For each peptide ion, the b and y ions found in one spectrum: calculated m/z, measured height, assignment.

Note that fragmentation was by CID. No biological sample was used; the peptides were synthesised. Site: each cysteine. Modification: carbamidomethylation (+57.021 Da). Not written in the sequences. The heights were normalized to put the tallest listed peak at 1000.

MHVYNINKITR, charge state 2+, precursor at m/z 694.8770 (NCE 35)
MZ 269.107 INT 606 <b2>
MZ 276.167 INT 101 <y2>
MZ 316.198 INT 30 <y5++>
MZ 323.144 INT 10 <b5++>
MZ 368.175 INT 606 <b3>
MZ 372.740 INT 20 <y6++>
MZ 389.251 INT 111 <y3>
MZ 436.708 INT 61 <b7++>
MZ 500.755 INT 20 <b8++>
MZ 511.293 INT 20 <y8++>
MZ 517.346 INT 51 <y4>
MZ 531.238 INT 81 <b4>
MZ 557.297 INT 30 <b9++>
MZ 560.827 INT 495 <y9++>
MZ 607.821 INT 51 <b10++>
MZ 629.357 INT 444 <y10++>
MZ 631.389 INT 404 <y5>
MZ 645.281 INT 111 <b5>
MZ 744.473 INT 182 <y6>
MZ 758.365 INT 101 <b6>
MZ 858.516 INT 404 <y7>
MZ 872.408 INT 51 <b7>
MZ 1000.503 INT 71 <b8>
MZ 1021.579 INT 1000 <y8>
MZ 1113.587 INT 91 <b9>
MZ 1120.647 INT 818 <y9>
MZ 1214.635 INT 81 <b10>
MZ 1257.706 INT 20 <y10>

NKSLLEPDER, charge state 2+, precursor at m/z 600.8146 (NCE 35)
MZ 175.119 INT 40 <y1>
MZ 243.145 INT 190 <b2>
MZ 304.162 INT 920 <y2>
MZ 330.177 INT 90 <b3>
MZ 443.261 INT 160 <b4>
MZ 516.241 INT 450 <y4>
MZ 543.793 INT 110 <y9++>
MZ 556.345 INT 240 <b5>
MZ 645.284 INT 410 <y5>
MZ 685.388 INT 310 <b6>
MZ 758.368 INT 440 <y6>
MZ 871.452 INT 460 <y7>
MZ 897.468 INT 980 <b8>
MZ 958.484 INT 1000 <y8>
MZ 1026.510 INT 40 <b9>

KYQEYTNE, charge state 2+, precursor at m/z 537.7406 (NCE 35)
MZ 262.103 INT 500 <y2>
MZ 275.137 INT 20 <b4++>
MZ 292.166 INT 110 <b2>
MZ 363.151 INT 630 <y3>
MZ 420.224 INT 610 <b3>
MZ 464.214 INT 150 <b7++>
MZ 526.214 INT 490 <y4>
MZ 549.267 INT 440 <b4>
MZ 655.257 INT 460 <y5>
MZ 712.330 INT 970 <b5>
MZ 783.316 INT 60 <y6>
MZ 813.378 INT 1000 <b6>
MZ 927.421 INT 620 <b7>

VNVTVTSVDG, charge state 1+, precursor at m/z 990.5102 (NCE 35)
MZ 414.235 INT 31 <b4>
MZ 478.214 INT 92 <y5>
MZ 513.303 INT 108 <b5>
MZ 577.283 INT 62 <y6>
MZ 614.351 INT 92 <b6>
MZ 678.330 INT 62 <y7>
MZ 701.383 INT 200 <b7>
MZ 777.399 INT 31 <y8>
MZ 800.451 INT 908 <b8>
MZ 915.478 INT 1000 <b9>

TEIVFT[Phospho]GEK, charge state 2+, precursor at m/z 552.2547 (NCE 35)
MZ 231.098 INT 550 <b2>
MZ 257.599 INT 10 <y4++>
MZ 333.177 INT 50 <y3>
MZ 344.182 INT 320 <b3>
MZ 437.210 INT 80 <y7++>
MZ 443.250 INT 160 <b4>
MZ 501.731 INT 30 <y8++>
MZ 514.191 INT 70 <y4>
MZ 590.318 INT 20 <b5>
MZ 661.259 INT 330 <y5>
MZ 760.328 INT 580 <y6>
MZ 771.332 INT 20 <b6>
MZ 873.412 INT 1000 <y7>
MZ 957.396 INT 20 <b8>

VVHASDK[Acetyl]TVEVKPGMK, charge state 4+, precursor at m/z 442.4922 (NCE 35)
MZ 147.113 INT 110 <y1>
MZ 168.605 INT 30 <b3++>
MZ 187.446 INT 10 <y5+++>
MZ 199.144 INT 90 <b2>
MZ 204.124 INT 30 <b4++>
MZ 216.617 INT 60 <y4++>
MZ 220.468 INT 20 <y6+++>
MZ 247.640 INT 20 <b5++>
MZ 260.473 INT 60 <b7+++>
MZ 280.665 INT 20 <y5++>
MZ 294.156 INT 40 <b8+++>
MZ 296.505 INT 160 <y8+++>
MZ 305.153 INT 120 <b6++>
MZ 327.178 INT 50 <b9+++>
MZ 330.199 INT 980 <y6++>
MZ 335.175 INT 70 <y3>
MZ 336.203 INT 290 <b3>
MZ 370.193 INT 40 <b10+++>
MZ 386.890 INT 400 <y10+++>
MZ 390.206 INT 510 <b7++>
MZ 394.720 INT 310 <y7++>
MZ 403.215 INT 30 <b11+++>
MZ 407.240 INT 190 <b4>
MZ 425.232 INT 690 <y11+++>
MZ 432.228 INT 510 <y4>
MZ 454.243 INT 130 <y12+++>
MZ 477.922 INT 130 <y13+++>
MZ 490.264 INT 100 <b9++>
MZ 494.272 INT 900 <b5>
MZ 497.272 INT 100 <b14+++>
MZ 523.608 INT 410 <y14+++>
MZ 540.952 INT 170 <b15+++>
MZ 554.785 INT 150 <b10++>
MZ 556.631 INT 1000 <y15+++>
MZ 560.323 INT 120 <y5>
MZ 579.831 INT 180 <y10++>
MZ 604.320 INT 40 <b11++>
MZ 609.299 INT 170 <b6>
MZ 637.345 INT 120 <y11++>
MZ 659.391 INT 200 <y6>
MZ 668.367 INT 20 <b12++>
MZ 680.861 INT 80 <y12++>
MZ 716.379 INT 80 <y13++>
MZ 716.893 INT 20 <b13++>
MZ 745.404 INT 30 <b14++>
MZ 779.405 INT 70 <b7>
MZ 788.433 INT 120 <y7>
MZ 880.452 INT 30 <b8>

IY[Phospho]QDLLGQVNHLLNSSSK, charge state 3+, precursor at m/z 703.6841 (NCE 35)
MZ 234.145 INT 10 <y2>
MZ 321.177 INT 20 <y3>
MZ 357.121 INT 310 <b2>
MZ 408.209 INT 40 <y4>
MZ 443.243 INT 50 <y8++>
MZ 485.180 INT 110 <b3>
MZ 500.265 INT 100 <y9++>
MZ 522.252 INT 70 <y5>
MZ 549.799 INT 90 <y10++>
MZ 600.207 INT 160 <b4>
MZ 613.828 INT 70 <y11++>
MZ 635.336 INT 140 <y6>
MZ 642.339 INT 1000 <y12++>
MZ 681.316 INT 100 <b11++>
MZ 698.881 INT 10 <y13++>
MZ 713.291 INT 80 <b5>
MZ 737.858 INT 20 <b12++>
MZ 748.420 INT 110 <y7>
MZ 755.423 INT 180 <y14++>
MZ 794.400 INT 30 <b13++>
MZ 812.936 INT 560 <y15++>
MZ 826.375 INT 120 <b6>
MZ 851.422 INT 30 <b14++>
MZ 876.966 INT 830 <y16++>
MZ 883.396 INT 30 <b7>
MZ 885.479 INT 80 <y8>
MZ 894.938 INT 10 <b15++>
MZ 981.970 INT 40 <b17++>
MZ 998.480 INT 560 <y17++>
MZ 999.522 INT 260 <y9>
MZ 1011.455 INT 40 <b8>
MZ 1098.590 INT 40 <y10>
MZ 1110.523 INT 30 <b9>
MZ 1283.670 INT 30 <y12>
MZ 1474.709 INT 10 <b12>

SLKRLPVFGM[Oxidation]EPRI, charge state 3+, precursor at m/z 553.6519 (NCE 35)
MZ 201.123 INT 59 <b2>
MZ 299.705 INT 29 <b5++>
MZ 331.171 INT 29 <y5++>
MZ 385.256 INT 1000 <y3>
MZ 397.766 INT 294 <b7++>
MZ 433.215 INT 177 <y7++>
MZ 471.300 INT 323 <b8++>
MZ 482.750 INT 29 <y8++>
MZ 485.319 INT 59 <b4>
MZ 499.811 INT 147 <b9++>
MZ 514.298 INT 177 <y4>
MZ 531.276 INT 118 <y9++>
MZ 573.329 INT 88 <b10++>
MZ 598.404 INT 147 <b5>
MZ 637.850 INT 618 <b11++>
MZ 661.334 INT 147 <y5>
MZ 665.869 INT 206 <y11++>
MZ 718.355 INT 529 <y6>
MZ 729.916 INT 559 <y12++>
MZ 764.427 INT 59 <b13++>
MZ 794.525 INT 265 <b7>
MZ 865.424 INT 471 <y7>
MZ 941.593 INT 59 <b8>
MZ 964.492 INT 29 <y8>

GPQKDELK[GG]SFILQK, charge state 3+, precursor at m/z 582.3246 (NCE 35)
MZ 275.171 INT 50 <y2>
MZ 283.140 INT 20 <b3>
MZ 384.698 INT 30 <b7++>
MZ 388.255 INT 190 <y3>
MZ 411.235 INT 60 <b4>
MZ 489.293 INT 430 <y7++>
MZ 501.340 INT 260 <y4>
MZ 505.767 INT 460 <b8++>
MZ 526.262 INT 170 <b5>
MZ 545.835 INT 180 <y8++>
MZ 549.283 INT 240 <b9++>
MZ 610.356 INT 40 <y9++>
MZ 622.817 INT 220 <b10++>
MZ 648.408 INT 340 <y5>
MZ 655.305 INT 120 <b6>
MZ 667.869 INT 30 <y10++>
MZ 679.359 INT 250 <b11++>
MZ 731.917 INT 200 <y11++>
MZ 735.440 INT 1000 <y6>
MZ 768.389 INT 360 <b7>
MZ 795.946 INT 110 <y12++>
MZ 799.930 INT 260 <b13++>
MZ 977.578 INT 60 <y7>
MZ 1010.527 INT 30 <b8>

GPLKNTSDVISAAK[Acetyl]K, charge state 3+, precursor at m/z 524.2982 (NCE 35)
MZ 268.166 INT 10 <b3>
MZ 273.666 INT 30 <y5++>
MZ 317.218 INT 40 <y2>
MZ 330.208 INT 160 <y6++>
MZ 349.695 INT 10 <b7++>
MZ 379.742 INT 40 <y7++>
MZ 388.255 INT 230 <y3>
MZ 396.261 INT 70 <b4>
MZ 407.209 INT 60 <b8++>
MZ 437.256 INT 40 <y8++>
MZ 456.743 INT 340 <b9++>
MZ 459.293 INT 310 <y4>
MZ 510.303 INT 20 <b5>
MZ 513.285 INT 750 <b10++>
MZ 546.325 INT 1000 <y5>
MZ 556.801 INT 220 <b11++>
MZ 588.317 INT 20 <y11++>
MZ 592.320 INT 120 <b12++>
MZ 611.351 INT 10 <b6>
MZ 627.838 INT 40 <b13++>
MZ 659.409 INT 360 <y6>
MZ 698.383 INT 40 <b7>
MZ 708.906 INT 20 <y13++>
MZ 712.891 INT 140 <b14++>
MZ 758.477 INT 30 <y7>
MZ 813.410 INT 80 <b8>
MZ 873.504 INT 20 <y8>
MZ 912.479 INT 260 <b9>
MZ 1025.563 INT 20 <b10>

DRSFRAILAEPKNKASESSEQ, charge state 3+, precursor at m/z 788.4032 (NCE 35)
MZ 331.672 INT 27 <b5++>
MZ 363.151 INT 14 <y3>
MZ 423.733 INT 27 <b7++>
MZ 450.183 INT 41 <y4>
MZ 480.275 INT 41 <b8++>
MZ 506.236 INT 14 <b4>
MZ 515.793 INT 95 <b9++>
MZ 580.315 INT 540 <b10++>
MZ 602.794 INT 27 <y11++>
MZ 628.841 INT 27 <b11++>
MZ 662.337 INT 95 <b5>
MZ 666.258 INT 54 <y6>
MZ 692.888 INT 149 <b12++>
MZ 702.834 INT 27 <y13++>
MZ 733.374 INT 203 <b6>
MZ 737.295 INT 54 <y7>
MZ 749.910 INT 1000 <b13++>
MZ 759.376 INT 27 <y14++>
MZ 813.957 INT 135 <b14++>
MZ 849.476 INT 189 <b15++>
MZ 851.436 INT 14 <y16++>
MZ 865.390 INT 81 <y8>
MZ 892.992 INT 41 <b16++>
MZ 929.487 INT 27 <y17++>
MZ 957.513 INT 270 <b17++>
MZ 959.542 INT 27 <b8>
MZ 979.433 INT 95 <y9>
MZ 1001.029 INT 95 <b18++>
MZ 1003.021 INT 27 <y18++>
MZ 1030.579 INT 27 <b9>
MZ 1044.545 INT 68 <b19++>
MZ 1046.537 INT 54 <y19++>
MZ 1107.528 INT 14 <y10>
MZ 1109.067 INT 365 <b20++>
MZ 1159.622 INT 41 <b10>
MZ 1204.580 INT 216 <y11>

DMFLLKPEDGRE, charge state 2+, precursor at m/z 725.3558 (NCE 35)
MZ 247.075 INT 70 <b2>
MZ 304.162 INT 10 <y2>
MZ 361.183 INT 240 <y3>
MZ 394.143 INT 290 <b3>
MZ 415.704 INT 30 <y7++>
MZ 472.246 INT 20 <y8++>
MZ 476.210 INT 60 <y4>
MZ 507.227 INT 200 <b4>
MZ 528.788 INT 60 <y9++>
MZ 573.779 INT 20 <b10++>
MZ 602.322 INT 120 <y10++>
MZ 605.253 INT 20 <y5>
MZ 620.311 INT 130 <b5>
MZ 651.829 INT 70 <b11++>
MZ 667.842 INT 180 <y11++>
MZ 702.305 INT 1000 <y6>
MZ 830.400 INT 420 <y7>
MZ 943.484 INT 270 <y8>
MZ 974.502 INT 30 <b8>
MZ 1056.568 INT 60 <y9>
MZ 1089.529 INT 180 <b9>
MZ 1203.637 INT 20 <y10>

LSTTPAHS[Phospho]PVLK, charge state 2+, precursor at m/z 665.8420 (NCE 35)
MZ 201.123 INT 20 <b2>
MZ 260.197 INT 160 <y2>
MZ 302.171 INT 140 <b3>
MZ 354.687 INT 90 <b7++>
MZ 359.265 INT 190 <y3>
MZ 380.691 INT 90 <y6++>
MZ 403.219 INT 230 <b4>
MZ 416.210 INT 100 <y7++>
MZ 438.187 INT 70 <b8++>
MZ 456.318 INT 830 <y4>
MZ 464.736 INT 580 <y8++>
MZ 486.713 INT 160 <b9++>
MZ 500.271 INT 40 <b5>
MZ 515.260 INT 270 <y9++>
MZ 536.247 INT 70 <b10++>
MZ 565.784 INT 380 <y10++>
MZ 571.309 INT 460 <b6>
MZ 592.789 INT 220 <b11++>
MZ 609.300 INT 310 <y11++>
MZ 623.316 INT 180 <y5>
MZ 708.367 INT 140 <b7>
MZ 760.375 INT 180 <y6>
MZ 831.412 INT 310 <y7>
MZ 875.366 INT 120 <b8>
MZ 928.465 INT 1000 <y8>
MZ 972.419 INT 100 <b9>
MZ 1029.513 INT 50 <y9>
MZ 1071.487 INT 150 <b10>
MZ 1130.561 INT 60 <y10>
MZ 1184.571 INT 210 <b11>

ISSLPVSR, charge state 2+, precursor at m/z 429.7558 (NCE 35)
MZ 201.123 INT 320 <b2>
MZ 229.640 INT 100 <y4++>
MZ 262.151 INT 20 <y2>
MZ 288.155 INT 50 <b3>
MZ 361.219 INT 10 <y3>
MZ 373.214 INT 110 <y7++>
MZ 401.239 INT 330 <b4>
MZ 458.272 INT 1000 <y4>
MZ 571.356 INT 100 <y5>
MZ 597.361 INT 10 <b6>
MZ 658.388 INT 840 <y6>
MZ 745.420 INT 230 <y7>